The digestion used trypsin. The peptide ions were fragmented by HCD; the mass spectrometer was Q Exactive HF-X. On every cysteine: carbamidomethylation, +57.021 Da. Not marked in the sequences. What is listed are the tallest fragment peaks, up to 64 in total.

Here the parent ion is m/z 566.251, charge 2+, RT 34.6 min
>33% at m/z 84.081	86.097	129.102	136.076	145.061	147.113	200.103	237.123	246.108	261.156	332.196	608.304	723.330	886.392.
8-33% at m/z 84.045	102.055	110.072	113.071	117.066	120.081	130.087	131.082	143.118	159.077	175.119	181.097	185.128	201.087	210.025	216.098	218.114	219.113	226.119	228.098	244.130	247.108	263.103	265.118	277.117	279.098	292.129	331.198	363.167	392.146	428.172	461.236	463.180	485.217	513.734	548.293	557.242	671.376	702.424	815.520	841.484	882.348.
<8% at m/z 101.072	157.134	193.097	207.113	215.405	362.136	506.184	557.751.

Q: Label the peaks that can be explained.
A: 147.113 (y1+), 261.156 (y2+), 332.196 (y3+), 461.236 (y4+), 608.304 (y5+), 723.330 (y6+), 886.392 (y7+), 145.061 (b2+), 246.108 (b3+), 129.102 (y1-H2O+), 130.087 (y1-NH3+), 244.130 (y2-NH3+), 485.217 (y8-H2O++), 513.734 (y9-H2O++), 228.098 (b3-H2O+), 506.184 (b5-H2O+), 117.066 (a2+), 218.114 (a3+), 557.242 (prec-H2O++), 131.082 (internal GT-CO), 159.077 (internal GT), 201.087 (internal EA), 237.123 (internal TY-CO), 247.108 (internal TY-H2O), 263.103 (internal DF), 265.118 (internal TY), 277.117 (internal FE), 279.098 (internal YD), 392.146 (internal DFE), 463.180 (internal DFEA), 84.045 (imm. E-H2O), 84.081 (imm. K-NH3), 102.055 (imm. E), 120.081 (imm. F), 136.076 (imm. Y)

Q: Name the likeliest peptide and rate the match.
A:
#1 SGTYDFEANK [high, 99%]